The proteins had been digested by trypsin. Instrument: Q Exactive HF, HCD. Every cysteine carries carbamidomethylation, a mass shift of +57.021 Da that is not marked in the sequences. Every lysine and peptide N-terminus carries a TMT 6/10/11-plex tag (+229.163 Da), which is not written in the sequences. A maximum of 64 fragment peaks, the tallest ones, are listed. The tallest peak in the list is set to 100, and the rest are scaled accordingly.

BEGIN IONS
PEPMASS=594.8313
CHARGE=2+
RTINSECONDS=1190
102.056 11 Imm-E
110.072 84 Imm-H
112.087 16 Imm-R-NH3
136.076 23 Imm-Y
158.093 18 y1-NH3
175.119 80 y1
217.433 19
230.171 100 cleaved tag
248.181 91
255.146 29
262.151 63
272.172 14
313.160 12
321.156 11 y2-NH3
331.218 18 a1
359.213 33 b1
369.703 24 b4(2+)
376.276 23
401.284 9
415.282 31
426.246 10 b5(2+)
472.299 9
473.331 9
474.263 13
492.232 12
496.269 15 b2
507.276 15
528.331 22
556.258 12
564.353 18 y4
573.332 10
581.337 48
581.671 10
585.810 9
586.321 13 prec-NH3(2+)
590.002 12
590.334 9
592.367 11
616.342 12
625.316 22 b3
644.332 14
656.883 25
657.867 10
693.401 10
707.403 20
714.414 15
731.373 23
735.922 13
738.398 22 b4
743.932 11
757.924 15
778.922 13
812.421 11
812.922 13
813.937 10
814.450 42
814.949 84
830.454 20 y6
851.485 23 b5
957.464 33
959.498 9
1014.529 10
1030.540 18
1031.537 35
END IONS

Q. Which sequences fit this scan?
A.
* EHELLYR, very high, 99%